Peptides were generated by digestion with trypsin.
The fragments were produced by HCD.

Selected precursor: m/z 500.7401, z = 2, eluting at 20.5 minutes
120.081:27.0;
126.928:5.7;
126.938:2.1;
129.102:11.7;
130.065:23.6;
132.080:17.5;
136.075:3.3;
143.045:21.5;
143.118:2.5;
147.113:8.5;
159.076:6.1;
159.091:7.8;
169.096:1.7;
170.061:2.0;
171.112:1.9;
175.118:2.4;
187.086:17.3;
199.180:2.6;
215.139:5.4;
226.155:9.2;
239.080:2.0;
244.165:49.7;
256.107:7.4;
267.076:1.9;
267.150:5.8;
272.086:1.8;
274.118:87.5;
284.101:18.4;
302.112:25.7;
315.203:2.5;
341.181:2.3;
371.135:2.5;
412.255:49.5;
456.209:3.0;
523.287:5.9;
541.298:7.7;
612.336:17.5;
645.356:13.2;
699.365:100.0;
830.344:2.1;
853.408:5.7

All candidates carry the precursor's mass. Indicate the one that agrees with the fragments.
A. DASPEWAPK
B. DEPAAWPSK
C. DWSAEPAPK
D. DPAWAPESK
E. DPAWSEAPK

Choice C, DWSAEPAPK. Counting the matched b and y ions gives 3 for A, 1 for B, 8 for C, 1 for D and 3 for E.

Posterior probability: 0.99
Fragment ions: 129.102: y1-H2O, 147.113: y1, 159.076: internal-SA, 159.091: immonium W, 169.096: internal-PA, 226.155: y2-H2O, 244.165: y2, 274.118: a2, 284.101: b2-H2O, 302.112: b2, 315.203: y3, 341.181: y7-H2O++, 371.135: b3-H2O, 412.255: y4, 523.287: y5-H2O, 541.298: y5, 612.336: y6, 699.365: y7